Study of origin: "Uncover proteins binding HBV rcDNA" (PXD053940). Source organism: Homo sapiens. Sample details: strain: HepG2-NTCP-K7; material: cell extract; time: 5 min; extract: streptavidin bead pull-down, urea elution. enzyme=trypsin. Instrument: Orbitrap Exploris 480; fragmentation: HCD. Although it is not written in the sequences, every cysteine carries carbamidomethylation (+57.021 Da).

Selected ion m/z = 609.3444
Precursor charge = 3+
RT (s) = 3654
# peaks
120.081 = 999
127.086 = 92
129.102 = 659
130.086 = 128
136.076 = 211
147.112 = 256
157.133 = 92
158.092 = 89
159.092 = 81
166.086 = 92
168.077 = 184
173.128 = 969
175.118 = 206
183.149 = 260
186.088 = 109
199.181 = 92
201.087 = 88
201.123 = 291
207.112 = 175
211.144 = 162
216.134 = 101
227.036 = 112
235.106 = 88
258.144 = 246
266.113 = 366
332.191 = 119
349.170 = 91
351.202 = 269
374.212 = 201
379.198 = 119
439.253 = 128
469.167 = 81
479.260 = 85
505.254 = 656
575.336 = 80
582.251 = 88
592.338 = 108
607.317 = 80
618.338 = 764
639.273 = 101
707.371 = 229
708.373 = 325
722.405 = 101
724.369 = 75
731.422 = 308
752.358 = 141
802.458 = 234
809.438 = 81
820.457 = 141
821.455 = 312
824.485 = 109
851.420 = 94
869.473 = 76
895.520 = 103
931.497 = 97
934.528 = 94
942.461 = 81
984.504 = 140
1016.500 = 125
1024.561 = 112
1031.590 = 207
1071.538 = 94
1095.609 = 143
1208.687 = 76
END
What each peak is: 175.118 = y1; 374.212 = y3; 505.254 = y4; 618.338 = y5; 731.422 = y6; 802.458 = y7; 931.497 = y8; 216.134 = b2; 824.485 = b8; 895.520 = b9; 1024.561 = b10; 1095.609 = b11; 1208.687 = b12; 158.092 = y1-NH3; 439.253 = PILD internal
Best match: SKPILDLGAEALIMQAR, 98%
Mods: none
Precursor error: -1.0 ppm
Cleavages seen: 9 of 16
Source protein: Armadillo repeat-containing protein 6 (ARMC6, Q6NXE6)
Protein positions: 449-465
Protein's organism: Homo sapiens
Peptide ends: one end was not made by the enzyme
Residues the ladder does not order: S1-K2, P3-G8, Q15-A16